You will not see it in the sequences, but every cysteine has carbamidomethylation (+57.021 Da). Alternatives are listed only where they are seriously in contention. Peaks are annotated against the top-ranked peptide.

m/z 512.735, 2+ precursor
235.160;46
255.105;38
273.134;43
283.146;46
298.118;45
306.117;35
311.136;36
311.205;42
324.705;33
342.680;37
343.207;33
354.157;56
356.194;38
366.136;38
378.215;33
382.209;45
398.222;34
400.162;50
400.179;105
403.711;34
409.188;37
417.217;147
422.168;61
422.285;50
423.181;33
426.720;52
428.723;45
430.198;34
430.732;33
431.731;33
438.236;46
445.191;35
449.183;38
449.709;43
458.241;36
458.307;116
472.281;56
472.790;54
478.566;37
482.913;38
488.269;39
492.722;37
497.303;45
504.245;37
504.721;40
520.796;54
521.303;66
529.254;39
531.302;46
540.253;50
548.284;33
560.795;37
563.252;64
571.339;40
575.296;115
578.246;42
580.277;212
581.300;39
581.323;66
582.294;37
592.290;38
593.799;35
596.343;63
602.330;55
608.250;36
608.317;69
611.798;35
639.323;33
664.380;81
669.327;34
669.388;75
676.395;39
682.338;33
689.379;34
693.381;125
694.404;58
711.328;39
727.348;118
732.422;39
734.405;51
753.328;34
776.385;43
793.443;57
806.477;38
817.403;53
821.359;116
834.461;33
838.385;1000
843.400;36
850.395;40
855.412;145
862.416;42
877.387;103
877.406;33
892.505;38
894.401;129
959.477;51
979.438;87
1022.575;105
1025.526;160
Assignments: -
Assignment: no reliable match

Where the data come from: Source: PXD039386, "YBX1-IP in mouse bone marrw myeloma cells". Sample from Mus musculus. Sample conditions: material: bone marrow myeloma cells; treatment: immunoprecipitation with anti-YBX1 antibody; extract: YBX1 immunoprecipitate, in-gel trypsin digest. The protease here was trypsin. Spectra from Q Exactive HF, fragmentation method CID.